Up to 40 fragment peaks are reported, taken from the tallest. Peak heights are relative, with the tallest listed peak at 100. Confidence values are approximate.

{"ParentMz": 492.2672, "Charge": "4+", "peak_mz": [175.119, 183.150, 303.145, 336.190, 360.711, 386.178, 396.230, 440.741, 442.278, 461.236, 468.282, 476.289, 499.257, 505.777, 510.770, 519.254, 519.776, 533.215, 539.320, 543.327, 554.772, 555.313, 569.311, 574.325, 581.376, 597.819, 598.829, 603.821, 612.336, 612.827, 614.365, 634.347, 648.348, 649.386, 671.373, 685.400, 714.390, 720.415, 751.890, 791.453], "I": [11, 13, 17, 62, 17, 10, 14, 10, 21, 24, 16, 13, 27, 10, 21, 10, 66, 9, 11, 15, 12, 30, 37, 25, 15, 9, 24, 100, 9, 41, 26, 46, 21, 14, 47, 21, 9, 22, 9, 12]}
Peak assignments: 461.236 = y4; 574.325 = y5 +L; 671.373 = y6 +P; 336.190 = y6++; 440.741 = b7++; 519.776 = b9++ +AS; 569.311 = b10++ +V; 612.827 = b11++ +S; 648.348 = b12++ +A; 634.347 = b5-H2O; 510.770 = b9-H2O++; 603.821 = b11-H2O++; 468.282 = internal PLKE; 539.320 = internal PLKEA; 555.313 = internal RNQR
Peptide matches: {"PRNQRVEASVSAPLKEAN": 0.90}
Molecular formula: C82H140N28O28
Precursor error: +0.3 ppm
Matched intensity: 60%
Cleavages seen: 7 of 17
Protein match: OmpA family protein (FTL_1328, A0AAI8BIC3)
Protein positions: 375-392
Taxon: Francisella tularensis

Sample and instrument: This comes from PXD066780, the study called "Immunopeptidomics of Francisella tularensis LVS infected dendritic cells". Prep note: protease digestion skipped. Spectra were acquired on Q Exactive.